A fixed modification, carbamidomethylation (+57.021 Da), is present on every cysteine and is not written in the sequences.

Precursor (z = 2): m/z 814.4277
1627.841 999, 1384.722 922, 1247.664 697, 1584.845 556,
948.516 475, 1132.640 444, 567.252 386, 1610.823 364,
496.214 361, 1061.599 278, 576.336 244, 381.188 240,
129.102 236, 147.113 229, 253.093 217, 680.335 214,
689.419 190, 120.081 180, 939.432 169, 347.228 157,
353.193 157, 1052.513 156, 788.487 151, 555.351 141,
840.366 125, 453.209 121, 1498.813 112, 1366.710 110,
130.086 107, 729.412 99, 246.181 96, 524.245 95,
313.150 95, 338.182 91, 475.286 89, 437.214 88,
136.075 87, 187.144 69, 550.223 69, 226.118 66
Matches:
1. (+43.01)-SLHDALCVLTQTVK (prob. 90%)
Monoisotopic mass: 1626.8399 Da
Error: +0.6 ppm
Matched intensity: 79%
Neutral mass: 1626.841 Da
Residues the ladder does not order: S1-L2
Fragment assignments: 1627.841 prec; 1384.722 y(12); 1247.664 y(11); 948.516 y(8); 1132.640 y(10); 567.252 b(5); 496.214 b(4); 1061.599 y(9); 576.336 y(5); 381.188 b(3); 129.102 y(1)-18; 147.113 y(1); 253.093 int. HD; 680.335 b(6); 689.419 y(6); 939.432 b(8); 347.228 y(3); 353.193 a(3); 1052.513 b(9); 788.487 y(7); 840.366 b(7); 1366.710 y(12)-18; 130.086 y(1)-17; 246.181 y(2); 475.286 y(4); 437.214 int. LHDA; 226.118 b(2)-18

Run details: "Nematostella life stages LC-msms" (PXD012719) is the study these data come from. Species sampled: Nematostella vectensis. Digestion was done with trypsin. Mass spectrometer: Q Exactive. Peaks come from MaxQuant's processed lists, in which most multiply charged fragments are given as 1+.